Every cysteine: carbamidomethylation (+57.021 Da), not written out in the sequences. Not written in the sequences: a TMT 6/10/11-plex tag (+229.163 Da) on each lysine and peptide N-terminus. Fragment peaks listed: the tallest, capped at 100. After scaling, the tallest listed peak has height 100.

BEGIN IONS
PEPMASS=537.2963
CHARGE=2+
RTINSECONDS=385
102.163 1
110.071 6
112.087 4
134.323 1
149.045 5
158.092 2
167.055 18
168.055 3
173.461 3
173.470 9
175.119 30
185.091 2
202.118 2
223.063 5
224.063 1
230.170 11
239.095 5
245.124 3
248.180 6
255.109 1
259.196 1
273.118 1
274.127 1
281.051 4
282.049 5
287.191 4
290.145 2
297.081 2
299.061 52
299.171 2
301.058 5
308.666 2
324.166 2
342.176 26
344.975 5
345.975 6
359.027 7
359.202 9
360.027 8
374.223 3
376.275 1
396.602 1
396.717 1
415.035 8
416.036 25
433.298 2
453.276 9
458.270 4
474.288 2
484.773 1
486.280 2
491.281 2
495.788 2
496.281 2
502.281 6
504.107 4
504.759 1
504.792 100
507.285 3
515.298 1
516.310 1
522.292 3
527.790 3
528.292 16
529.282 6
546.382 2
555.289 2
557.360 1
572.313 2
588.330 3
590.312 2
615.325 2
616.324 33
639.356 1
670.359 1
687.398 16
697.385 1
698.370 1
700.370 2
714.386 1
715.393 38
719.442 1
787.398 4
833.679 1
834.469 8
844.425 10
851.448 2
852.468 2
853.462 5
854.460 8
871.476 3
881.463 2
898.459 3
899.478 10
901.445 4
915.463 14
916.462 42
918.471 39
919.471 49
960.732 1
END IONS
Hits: {"GSQNVPSR": 0.99}
Monoisotopic mass: 1072.5828 Da
Precursor mass error: -4.4 ppm
Backbone bonds with an ion: 6 of 7
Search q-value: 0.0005
Protein match: Phosphoprotein phosphatase-like protein (CTHT_0035490, G0S6T1)
Location: 52-59
Organism: Chaetomium thermophilum
Order not fixed by the main ion series: P6-S7
Assignments: imm R-NH3 = 112.087, y1-NH3+ = 158.092, y1+ = 175.119, cleaved tag = 230.170, y2-NH3+ = 245.124, a1+ = 259.196, b1+ = 287.191, y3-NH3+ = 342.176, y3+ = 359.202, b2+ = 374.223, y4+ = 458.270, a3+ = 474.288, b3+ = 502.281, precursor-H2O++ = 528.292, y5-NH3+ = 555.289, y5+ = 572.313, a4+ = 588.330, b4+ = 616.324, a5+ = 687.398, b5-H2O+ = 697.385, b5-NH3+ = 698.370, y6+ = 700.370, b5+ = 715.393, y7+ = 787.398, a7+ = 871.476, b7-H2O+ = 881.463, b7+ = 899.478

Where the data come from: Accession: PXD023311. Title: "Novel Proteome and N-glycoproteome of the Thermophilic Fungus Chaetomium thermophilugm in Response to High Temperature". Sample species: Thermochaetoides thermophila. The sample: strain: CGMCC 3.17990; material: mycelium; medium: CCM medium; time: 3 days growth; temperature: 30, 50 and 55 °C mixed in one TMT set; fraction: 2. Protein digestion was performed with trypsin. Instrument and fragmentation method: Q Exactive Plus, HCD.